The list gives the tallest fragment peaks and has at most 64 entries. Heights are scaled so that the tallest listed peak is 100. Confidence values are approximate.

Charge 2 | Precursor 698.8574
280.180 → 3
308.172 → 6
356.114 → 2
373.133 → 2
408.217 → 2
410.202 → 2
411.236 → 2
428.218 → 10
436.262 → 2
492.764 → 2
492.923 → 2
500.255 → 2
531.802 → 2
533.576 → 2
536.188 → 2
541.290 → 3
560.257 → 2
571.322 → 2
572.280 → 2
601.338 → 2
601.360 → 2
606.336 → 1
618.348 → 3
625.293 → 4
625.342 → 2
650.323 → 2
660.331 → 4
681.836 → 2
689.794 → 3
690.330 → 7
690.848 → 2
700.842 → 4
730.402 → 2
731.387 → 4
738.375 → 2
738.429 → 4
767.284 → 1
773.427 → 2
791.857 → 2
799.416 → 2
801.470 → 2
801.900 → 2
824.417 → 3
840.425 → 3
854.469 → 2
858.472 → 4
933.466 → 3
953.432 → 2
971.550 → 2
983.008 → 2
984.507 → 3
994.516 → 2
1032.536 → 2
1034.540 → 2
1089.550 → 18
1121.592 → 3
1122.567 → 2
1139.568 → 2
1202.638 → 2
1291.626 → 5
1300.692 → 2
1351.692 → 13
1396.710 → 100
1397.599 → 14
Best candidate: H[Carbamidomethyl]IGVC[Carbamidomethyl]ISVANNR - 55%; alternatively [Carbamidomethyl]-HIGVC[Carbamidomethyl]ISVANNR - 30%; alternatively [Carbamidomethyl]-HLGVC[Carbamidomethyl]ISVANNR - 5%
Neutral mass: 1395.700 Da
Ions assigned under the best match: 660.331 y6, 773.427 y7 +I, 933.466 y8 +C[Carbamidomethyl], 1032.536 y9 +V, 1089.550 y10 +G, 1202.638 y11 +I, 308.172 b2 +H[Carbamidomethyl]I, 824.417 b7, 994.516 b9 +VA, 280.180 a2, 1396.710 precursor

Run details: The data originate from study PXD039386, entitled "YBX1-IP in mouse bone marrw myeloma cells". Material from Mus musculus was analysed. Proteins interacting with YBX1 were immunoprecipitated from total lysate of mouse bone marrow myeloma cells using a YBX1 antibody and identified by mass spectrometry. Conditions of this sample: material: bone marrow myeloma cells; treatment: immunoprecipitation with anti-YBX1 antibody; extract: YBX1 immunoprecipitate, in-gel trypsin digest. The digestion used trypsin. Fragmentation was carried out by CID, with Q Exactive HF as the instrument.